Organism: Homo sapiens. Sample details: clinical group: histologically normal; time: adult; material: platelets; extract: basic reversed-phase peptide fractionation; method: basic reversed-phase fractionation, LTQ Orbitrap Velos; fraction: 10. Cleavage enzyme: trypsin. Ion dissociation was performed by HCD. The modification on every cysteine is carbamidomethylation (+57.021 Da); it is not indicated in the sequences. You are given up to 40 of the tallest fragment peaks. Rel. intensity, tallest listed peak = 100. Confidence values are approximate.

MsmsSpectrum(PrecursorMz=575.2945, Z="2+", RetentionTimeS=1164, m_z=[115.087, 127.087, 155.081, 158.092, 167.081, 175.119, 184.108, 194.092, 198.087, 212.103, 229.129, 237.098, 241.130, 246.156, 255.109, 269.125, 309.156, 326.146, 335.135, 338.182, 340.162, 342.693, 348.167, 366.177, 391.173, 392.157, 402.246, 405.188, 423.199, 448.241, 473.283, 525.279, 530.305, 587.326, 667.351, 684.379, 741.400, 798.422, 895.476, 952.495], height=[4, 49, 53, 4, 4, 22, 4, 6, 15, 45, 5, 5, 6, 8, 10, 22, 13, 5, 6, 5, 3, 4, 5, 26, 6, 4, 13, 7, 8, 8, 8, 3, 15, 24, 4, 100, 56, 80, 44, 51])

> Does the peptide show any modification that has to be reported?
Yes, it carries carbamylation on the N-terminus.

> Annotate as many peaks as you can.
y1 +R 175.119
y2 +A 246.156
y4 +GV 402.246
y5 +A 473.283
y6 +G 530.305
y7 +G 587.326
y8 +P 684.379
y8²⁺ 342.693
y9 +G 741.400
y10 +G 798.422
y11 +P 895.476
y11²⁺ 448.241
y12 +G 952.495
y13²⁺ +P 525.279
b2 +[+43.0058]-GP 198.087
b3 +G 255.109
y1-NH3 158.092
y2-NH3 229.129
y8-NH3 667.351
b3-H2O 237.098
b5-H2O 391.173
int. PG-CO 127.087
int. PG 155.081
int. GPG 212.103
int. GPGG 269.125
int. PGPG 309.156
int. PGGAG 340.162
int. PGPGG 366.177
int. PGGPGG 423.199

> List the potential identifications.
- [+43.0058]-GPGPGGPGGAGVAR	99%

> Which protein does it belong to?
Neurogranin (NRGN, Q92686), residues 55 to 68.

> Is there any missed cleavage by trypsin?
No missed cleavages.

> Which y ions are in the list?
y1, y2, y4, y5, y6, y7, y8, y9, y10, y11, y12 and y13.